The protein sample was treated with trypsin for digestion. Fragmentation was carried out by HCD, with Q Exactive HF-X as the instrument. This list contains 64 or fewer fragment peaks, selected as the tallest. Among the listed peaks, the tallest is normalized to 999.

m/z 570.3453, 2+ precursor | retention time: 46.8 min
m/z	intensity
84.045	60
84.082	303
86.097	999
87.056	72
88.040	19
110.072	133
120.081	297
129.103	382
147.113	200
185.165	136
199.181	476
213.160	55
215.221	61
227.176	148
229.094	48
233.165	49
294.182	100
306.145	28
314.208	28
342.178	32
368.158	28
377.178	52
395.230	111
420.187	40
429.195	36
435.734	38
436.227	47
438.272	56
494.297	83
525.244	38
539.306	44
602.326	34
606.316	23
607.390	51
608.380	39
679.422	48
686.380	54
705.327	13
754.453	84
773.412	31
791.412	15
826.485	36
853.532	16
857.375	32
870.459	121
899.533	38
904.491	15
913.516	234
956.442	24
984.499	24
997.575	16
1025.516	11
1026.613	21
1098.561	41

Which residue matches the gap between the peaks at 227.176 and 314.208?
The residue matching the gap of 87.032 is serine (S), residue mass 87.032.

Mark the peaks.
{"84.082": "Imm-K-NH3", "86.097": "Imm-L/I", "120.081": "Imm-F", "129.103": "y1-H2O", "147.113": "y1", "199.181": "a2", "227.176": "b2", "306.145": "internal SFA", "314.208": "b3", "438.272": "y3", "608.380": "y5", "679.422": "y6", "826.485": "y7", "913.516": "y8"}

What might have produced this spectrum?
LISFAAVYKK
Match confidence: 99%
Alternatives: nothing close
Probable co-eluting peptide: KGSDHSTGSVFIVTFK [z=3] - y2 294.182, y3 395.230, y4 494.297, b5 525.244, y6 754.453, b9 857.375, b10 956.442, y9 997.575